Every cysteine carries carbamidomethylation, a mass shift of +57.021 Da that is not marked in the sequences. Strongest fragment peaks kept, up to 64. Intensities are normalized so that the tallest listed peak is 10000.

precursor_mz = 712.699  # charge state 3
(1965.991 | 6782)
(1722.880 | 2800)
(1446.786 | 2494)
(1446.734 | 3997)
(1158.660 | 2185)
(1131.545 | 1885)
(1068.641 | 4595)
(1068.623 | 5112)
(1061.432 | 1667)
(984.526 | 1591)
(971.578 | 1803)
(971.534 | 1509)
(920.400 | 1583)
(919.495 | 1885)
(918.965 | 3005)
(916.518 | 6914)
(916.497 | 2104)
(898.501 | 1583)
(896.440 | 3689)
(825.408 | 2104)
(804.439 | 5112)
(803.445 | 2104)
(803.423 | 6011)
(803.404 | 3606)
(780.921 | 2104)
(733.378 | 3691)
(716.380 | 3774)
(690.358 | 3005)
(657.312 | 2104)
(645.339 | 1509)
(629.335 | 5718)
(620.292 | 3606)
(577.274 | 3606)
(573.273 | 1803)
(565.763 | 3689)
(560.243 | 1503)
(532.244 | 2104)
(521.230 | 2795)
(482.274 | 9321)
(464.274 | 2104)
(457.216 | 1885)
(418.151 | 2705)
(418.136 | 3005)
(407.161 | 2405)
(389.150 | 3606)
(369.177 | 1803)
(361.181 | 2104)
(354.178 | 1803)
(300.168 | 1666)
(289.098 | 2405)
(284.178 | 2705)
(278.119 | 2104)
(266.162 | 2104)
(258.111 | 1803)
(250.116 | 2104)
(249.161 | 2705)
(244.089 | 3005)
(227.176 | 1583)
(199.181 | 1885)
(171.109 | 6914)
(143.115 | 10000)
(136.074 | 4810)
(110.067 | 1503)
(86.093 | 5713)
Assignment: AVENYICQEILSSFPTHK
Match confidence: 99%
Also possible: none close
Mods: only the fixed ones | Molecular formula: C95H146N24O30S | Monoisotopic mass: 2135.0357 Da | Share of listed intensity explained: 46% | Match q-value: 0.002 | Organism: Schistosoma haematobium | Neutral mass: 2135.075 Da
Explained peaks: [(136.074, "immonium Y"), (143.115, "a2"), (171.109, "b2"), (266.162, "y2-H2O"), (284.178, "y2"), (300.168, "b3"), (389.150, "internal ENY-H2O"), (407.161, "internal ENY"), (418.151, "internal CQE"), (464.274, "y4-H2O"), (482.274, "y4"), (560.243, "b5-NH3"), (577.274, "b5"), (629.335, "y5"), (690.358, "b6"), (716.380, "y6"), (803.404, "y7"), (898.501, "y8-H2O"), (916.497, "y8"), (918.965, "y15++"), (1158.660, "y10"), (1446.734, "y12"), (1722.880, "y14"), (1965.991, "y16")]

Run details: organism=Schistosoma haematobium. Sample conditions: run type: fraction series; strain: Egyptian strain; extract: OFFGEL fraction, trypsin digest; fraction: 9. The protease here was trypsin. Acquired on TripleTOF 5600.